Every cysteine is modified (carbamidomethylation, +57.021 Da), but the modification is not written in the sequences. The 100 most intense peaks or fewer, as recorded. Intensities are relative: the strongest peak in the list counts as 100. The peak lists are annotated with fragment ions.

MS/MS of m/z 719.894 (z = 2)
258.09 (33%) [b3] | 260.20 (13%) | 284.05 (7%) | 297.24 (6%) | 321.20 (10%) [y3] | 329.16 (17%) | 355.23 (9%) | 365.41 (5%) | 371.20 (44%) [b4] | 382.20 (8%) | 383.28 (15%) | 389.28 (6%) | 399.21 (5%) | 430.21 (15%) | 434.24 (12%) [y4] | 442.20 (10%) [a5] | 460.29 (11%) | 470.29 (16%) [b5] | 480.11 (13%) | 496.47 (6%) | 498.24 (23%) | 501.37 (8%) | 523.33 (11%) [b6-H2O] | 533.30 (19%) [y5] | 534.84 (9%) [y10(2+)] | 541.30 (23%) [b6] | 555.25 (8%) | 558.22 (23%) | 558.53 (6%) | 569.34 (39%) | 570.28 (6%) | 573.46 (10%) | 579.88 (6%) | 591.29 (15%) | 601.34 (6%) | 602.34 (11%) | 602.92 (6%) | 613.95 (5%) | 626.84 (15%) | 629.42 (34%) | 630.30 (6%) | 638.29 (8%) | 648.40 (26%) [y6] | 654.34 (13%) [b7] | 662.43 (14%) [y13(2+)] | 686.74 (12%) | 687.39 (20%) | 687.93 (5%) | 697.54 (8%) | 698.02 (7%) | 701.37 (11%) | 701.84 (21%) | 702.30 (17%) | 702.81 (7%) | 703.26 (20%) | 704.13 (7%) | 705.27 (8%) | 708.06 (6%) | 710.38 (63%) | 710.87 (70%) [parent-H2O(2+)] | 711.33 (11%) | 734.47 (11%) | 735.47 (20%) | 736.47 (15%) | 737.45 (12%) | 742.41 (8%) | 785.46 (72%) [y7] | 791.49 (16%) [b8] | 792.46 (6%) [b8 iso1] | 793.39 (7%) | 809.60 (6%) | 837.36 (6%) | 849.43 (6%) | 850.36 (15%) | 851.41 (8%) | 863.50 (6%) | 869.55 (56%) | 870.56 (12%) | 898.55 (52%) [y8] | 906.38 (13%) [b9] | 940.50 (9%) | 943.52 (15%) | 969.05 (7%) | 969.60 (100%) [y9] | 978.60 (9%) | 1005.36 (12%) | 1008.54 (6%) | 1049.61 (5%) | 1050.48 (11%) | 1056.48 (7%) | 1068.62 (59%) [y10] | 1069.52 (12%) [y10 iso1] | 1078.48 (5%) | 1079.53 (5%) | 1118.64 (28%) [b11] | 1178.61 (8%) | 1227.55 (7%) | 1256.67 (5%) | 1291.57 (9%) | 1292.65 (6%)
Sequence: DAALVALHDVLSSK (prob. 0.99)
Elemental formula: C63H107N17O21; Intensity explained: 42%; Cleavages seen: 10 of 13; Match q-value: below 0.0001; Species: Prymnesium parvum; Precursor neutral mass: 1437.773 Da

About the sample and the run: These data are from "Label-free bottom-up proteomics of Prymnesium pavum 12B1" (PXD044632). The sample derives from Prymnesium parvum. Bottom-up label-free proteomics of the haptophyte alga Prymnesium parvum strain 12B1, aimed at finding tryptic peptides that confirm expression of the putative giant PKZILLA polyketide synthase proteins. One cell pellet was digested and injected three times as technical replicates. Sample conditions: strain: 12B1; material: lyophilized cell pellet; extract: tryptic peptides (urea/SDS lysate). Digest: trypsin. Spectra from Orbitrap Fusion, fragmentation method CID. Fragment masses are of low resolution, good to about 0.5 m/z.